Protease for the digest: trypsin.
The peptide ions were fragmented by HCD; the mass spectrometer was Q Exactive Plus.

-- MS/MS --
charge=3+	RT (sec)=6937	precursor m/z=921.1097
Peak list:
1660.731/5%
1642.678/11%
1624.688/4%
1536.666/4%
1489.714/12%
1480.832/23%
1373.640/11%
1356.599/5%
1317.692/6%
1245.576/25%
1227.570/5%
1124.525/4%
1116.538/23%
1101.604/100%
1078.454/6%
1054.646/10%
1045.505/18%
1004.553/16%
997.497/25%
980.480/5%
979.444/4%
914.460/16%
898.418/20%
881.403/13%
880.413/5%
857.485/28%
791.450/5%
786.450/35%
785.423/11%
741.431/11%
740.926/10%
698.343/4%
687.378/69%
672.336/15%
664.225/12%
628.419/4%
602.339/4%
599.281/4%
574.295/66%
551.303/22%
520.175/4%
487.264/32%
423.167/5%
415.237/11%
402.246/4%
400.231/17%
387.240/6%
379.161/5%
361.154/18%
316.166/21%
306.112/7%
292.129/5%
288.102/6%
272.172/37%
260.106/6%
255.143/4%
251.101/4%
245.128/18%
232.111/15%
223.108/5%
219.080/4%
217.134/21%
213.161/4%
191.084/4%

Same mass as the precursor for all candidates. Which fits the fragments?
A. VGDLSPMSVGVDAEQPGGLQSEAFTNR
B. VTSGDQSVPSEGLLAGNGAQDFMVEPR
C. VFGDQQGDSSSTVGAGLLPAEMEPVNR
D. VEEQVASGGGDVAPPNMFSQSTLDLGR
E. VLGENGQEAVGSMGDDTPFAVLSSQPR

Best fit: E

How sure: near certain
Annotation:
* 213.16 = b2
* 217.13 = PF-CO internal
* 245.13 = PF internal
* 255.14 = y2-NH3
* 272.17 = y2
* 316.17 = PFA internal
* 400.23 = y3
* 415.24 = PFAV internal
* 487.26 = y4
* 551.30 = y10(2+)
* 574.30 = y5
* 687.38 = y6
* 698.34 = b7
* 786.45 = y7
* 857.49 = y8
* 880.41 = b9-H2O
* 881.40 = b9-NH3
* 898.42 = b9
* 980.48 = b10-NH3
* 997.50 = b10
* 1004.55 = y9
* 1101.60 = y10
* 1124.53 = b12-NH3
* 1317.69 = y12
* 1489.71 = y14
* 1660.73 = b17
Probably mixed in: SMSYQEAMELSYFGAK, 2+, precursor 921.41. Ions: b2 219.08, b3 306.11, y6 672.34, y7 785.42, y8 914.46, y9 1045.51, y10 1116.54, y11 1245.58, y12 1373.64